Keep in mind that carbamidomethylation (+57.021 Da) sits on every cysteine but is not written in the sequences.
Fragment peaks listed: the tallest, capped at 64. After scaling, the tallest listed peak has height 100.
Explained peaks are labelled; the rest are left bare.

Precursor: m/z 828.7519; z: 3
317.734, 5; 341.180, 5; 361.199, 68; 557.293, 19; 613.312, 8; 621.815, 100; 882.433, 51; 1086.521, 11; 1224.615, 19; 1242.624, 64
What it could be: unassigned

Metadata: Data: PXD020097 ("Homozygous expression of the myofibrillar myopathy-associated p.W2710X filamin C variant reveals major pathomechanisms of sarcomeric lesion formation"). Organism: Mus musculus. Recorded for this sample: material: soleus muscle fiber sarcoplasm, laser-microdissected; extract: tryptic digest. Digestion of the proteins employed trypsin. Source instrument: Q Exactive.